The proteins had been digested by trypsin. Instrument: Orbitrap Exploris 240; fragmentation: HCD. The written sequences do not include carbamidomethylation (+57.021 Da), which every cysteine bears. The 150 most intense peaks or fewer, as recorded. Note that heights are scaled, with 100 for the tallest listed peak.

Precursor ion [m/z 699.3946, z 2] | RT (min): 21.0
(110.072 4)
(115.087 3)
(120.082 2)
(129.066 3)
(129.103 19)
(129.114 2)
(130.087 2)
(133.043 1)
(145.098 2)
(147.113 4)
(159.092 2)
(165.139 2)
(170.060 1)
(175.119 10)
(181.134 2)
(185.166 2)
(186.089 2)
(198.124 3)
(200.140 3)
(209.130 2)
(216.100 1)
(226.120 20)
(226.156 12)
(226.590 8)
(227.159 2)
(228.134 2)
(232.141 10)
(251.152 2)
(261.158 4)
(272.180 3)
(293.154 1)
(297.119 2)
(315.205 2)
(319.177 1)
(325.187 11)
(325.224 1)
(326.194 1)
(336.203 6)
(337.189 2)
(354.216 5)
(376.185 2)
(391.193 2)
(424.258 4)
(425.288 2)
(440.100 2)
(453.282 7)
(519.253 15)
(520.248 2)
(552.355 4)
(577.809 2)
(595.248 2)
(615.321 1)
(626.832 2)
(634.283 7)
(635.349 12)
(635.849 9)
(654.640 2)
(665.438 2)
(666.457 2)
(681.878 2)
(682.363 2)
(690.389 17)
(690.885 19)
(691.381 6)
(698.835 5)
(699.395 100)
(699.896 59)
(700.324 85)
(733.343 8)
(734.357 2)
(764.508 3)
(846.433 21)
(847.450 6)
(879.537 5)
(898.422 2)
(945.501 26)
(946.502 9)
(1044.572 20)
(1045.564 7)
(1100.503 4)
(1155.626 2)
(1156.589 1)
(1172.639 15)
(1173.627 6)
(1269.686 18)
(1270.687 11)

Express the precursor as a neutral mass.
(m/z − 1.00728) × 2 = 1396.775 Da.

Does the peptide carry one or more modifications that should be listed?
None.

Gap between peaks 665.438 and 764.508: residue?
A residue mass of 99.068, that of valine (V), matches the observed gap of 99.070.

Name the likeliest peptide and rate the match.
KPQVVLVDQSER - high, 99%

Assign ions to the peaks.
129.114 -> imm R, 175.119 -> y1, 198.124 -> int. PQ-CO, 200.140 -> int. QV-CO, 209.130 -> b2-NH3, 216.100 -> int. QS, 226.120 -> int. PQ, 226.156 -> b2, 227.159 -> b2 13C, 228.134 -> int. QV, 325.187 -> int. PQV, 326.194 -> int. PQV 13C, 336.203 -> b3-H2O, 337.189 -> b3-NH3, 354.216 -> b3, 391.193 -> y3, 424.258 -> int. PQVV, 425.288 -> a4, 453.282 -> b4, 519.253 -> y4, 552.355 -> b5, 577.809 -> y10-H2O++, 626.832 -> y11-NH3++, 634.283 -> y5, 635.349 -> y11++, 635.849 -> y11++ 13C, 665.438 -> b6, 690.389 -> p-H2O++, 690.885 -> p-NH3++, 691.381 -> p-NH3++ 13C, 699.395 -> p++, 699.896 -> p++ 13C, 733.343 -> y6, 764.508 -> b7, 846.433 -> y7, 879.537 -> b8, 945.501 -> y8, 946.502 -> y8 13C, 1044.572 -> y9, 1155.626 -> y10-NH3, 1172.639 -> y10, 1269.686 -> y11, 1270.687 -> y11 13C

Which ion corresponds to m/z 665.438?
Identity of m/z 665.438: b6 - the first 6 residues (KPQVVL), charge 1+.

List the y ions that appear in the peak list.
y1, y3, y4, y5, y6, y7, y8, y9, y10 and y11.

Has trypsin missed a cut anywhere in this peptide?
Count: 0.

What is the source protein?
Alternative NAD(P)H-ubiquinone oxidoreductase C1, chloroplastic/mitochondrial (NDC1, Q8GXR9), residues 109 to 120; number of other genes with the same peptide: 1.